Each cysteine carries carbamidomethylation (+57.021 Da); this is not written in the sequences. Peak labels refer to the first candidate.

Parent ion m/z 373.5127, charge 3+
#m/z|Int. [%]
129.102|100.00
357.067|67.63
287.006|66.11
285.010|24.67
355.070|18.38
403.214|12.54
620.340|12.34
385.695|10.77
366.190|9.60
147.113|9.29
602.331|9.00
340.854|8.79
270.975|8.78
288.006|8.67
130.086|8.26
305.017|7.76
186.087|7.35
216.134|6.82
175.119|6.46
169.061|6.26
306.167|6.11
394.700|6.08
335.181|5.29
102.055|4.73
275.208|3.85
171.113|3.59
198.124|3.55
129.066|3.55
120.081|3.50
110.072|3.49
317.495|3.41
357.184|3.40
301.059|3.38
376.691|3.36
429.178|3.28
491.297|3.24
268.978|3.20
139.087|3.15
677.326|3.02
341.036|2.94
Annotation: none made
Match: not identified
Measured neutral mass: 1117.516 Da

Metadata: Origin (species): Homo sapiens. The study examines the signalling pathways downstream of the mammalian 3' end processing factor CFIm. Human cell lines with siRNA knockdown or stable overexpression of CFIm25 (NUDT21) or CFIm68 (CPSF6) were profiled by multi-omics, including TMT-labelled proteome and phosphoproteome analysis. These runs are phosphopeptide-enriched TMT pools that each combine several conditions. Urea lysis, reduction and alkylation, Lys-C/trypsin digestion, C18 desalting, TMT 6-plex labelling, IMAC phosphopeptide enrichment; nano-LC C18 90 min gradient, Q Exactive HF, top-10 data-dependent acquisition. Sample details: material: cultured cells (cell line). Instrument = Q Exactive HF.